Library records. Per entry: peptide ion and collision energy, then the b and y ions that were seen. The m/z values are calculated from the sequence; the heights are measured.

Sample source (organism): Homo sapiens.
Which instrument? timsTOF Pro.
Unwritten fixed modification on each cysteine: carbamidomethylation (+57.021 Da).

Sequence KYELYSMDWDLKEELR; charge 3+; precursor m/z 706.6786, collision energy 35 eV
337.695 40 y5^2+
417.246 62 y3
421.208 72 b3
534.292 69 b4
544.790 76 y8^2+
546.288 64 y4
674.383 52 y5
697.356 53 b5
711.340 55 y11^2+
784.388 33 b6
787.467 43 y6
792.872 76 y12^2+
849.414 59 y13^2+
851.395 25 b13^2+
902.494 40 y7
913.935 47 y14^2+
915.428 55 b7
915.916 100 b14^2+
972.458 5 b15^2+
995.467 37 y15^2+
1030.455 38 b8
1088.573 40 y8
1203.600 30 y9
1421.673 6 y11

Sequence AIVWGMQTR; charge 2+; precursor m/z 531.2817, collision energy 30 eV
284.197 26 b3
404.225 23 y3
535.266 34 y4
592.287 100 y5
778.366 78 y6
877.435 35 y7

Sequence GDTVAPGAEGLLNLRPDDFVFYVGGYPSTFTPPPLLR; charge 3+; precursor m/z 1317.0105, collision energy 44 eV
373.172 56 b4
444.209 76 b5
669.320 50 b8
692.445 81 y6
801.438 62 y15^2+
940.561 96 y8
1081.552 60 b12
1128.641 41 y10
1195.595 40 b13
1225.694 73 y11
1362.669 100 b26^2+
1502.800 54 y14

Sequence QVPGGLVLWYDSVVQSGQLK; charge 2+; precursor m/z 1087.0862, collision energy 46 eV
325.187 67 b3
439.230 80 b5
532.309 60 y5
552.314 70 b6
651.382 62 b7
660.367 100 y6
759.436 59 y7
764.466 45 b8
858.504 32 y8
945.536 50 y9
1223.627 51 y11
1409.706 42 y12
1522.790 40 y13

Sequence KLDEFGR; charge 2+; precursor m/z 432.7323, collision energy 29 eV
232.140 11 y2
379.209 17 y3
508.251 52 y4
623.278 93 y5
633.324 11 b5
690.346 9 b6
736.362 100 y6

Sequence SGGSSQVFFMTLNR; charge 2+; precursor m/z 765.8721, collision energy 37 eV
503.294 47 y4
504.205 28 b6
603.273 21 b7
634.334 41 y5
781.403 27 y6
897.410 26 b9
928.471 100 y7
1027.539 20 y8
1028.451 27 b10

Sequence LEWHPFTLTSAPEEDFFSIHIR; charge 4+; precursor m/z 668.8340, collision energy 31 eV
425.262 70 y3
460.261 63 y7^2+
538.346 75 y4
566.272 81 b4
625.378 100 y5
695.344 66 y11^2+
730.862 77 y12^2+
772.446 63 y6
774.378 93 y13^2+
911.441 56 b7
919.515 54 y7
1163.584 10 y9
1212.605 29 b10
1292.627 19 y10

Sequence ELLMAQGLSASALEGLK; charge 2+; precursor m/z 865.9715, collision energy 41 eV
243.134 100 b2
356.218 77 b3
446.261 50 y4
487.258 78 b4
558.296 75 b5
630.382 56 y6
686.354 44 b6
717.414 75 y7
743.376 58 b7
788.451 35 y8
875.483 47 y9
988.567 82 y10
1045.589 77 y11
1101.561 32 b11
1173.647 63 y12
1244.684 43 y13
1488.809 32 y15

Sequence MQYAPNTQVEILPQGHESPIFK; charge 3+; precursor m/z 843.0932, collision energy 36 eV
260.106 51 b2
294.181 10 y2
423.170 28 b3
494.207 58 b4
504.318 26 y4
570.296 32 y10^2+
591.260 23 b5
591.350 11 y5
626.838 22 y11^2+
683.380 24 y12^2+
705.302 4 b6
720.393 11 y6
747.901 23 y13^2+
797.435 28 y14^2+
806.350 13 b7
857.452 17 y7
861.465 16 y15^2+
911.989 15 y16^2+
914.473 10 y8
934.409 11 b8
969.010 17 y17^2+
1012.481 15 b18^2+
1017.536 100 y18^2+
1033.477 16 b9
1042.532 23 y9
1053.055 46 y19^2+
1117.549 26 b20^2+
1134.587 30 y20^2+
1139.584 30 y10
1162.520 16 b10
1191.083 11 b21^2+
1198.616 19 y21^2+
1252.668 12 y11
1275.604 10 b11
1365.753 12 y12
1494.795 7 y13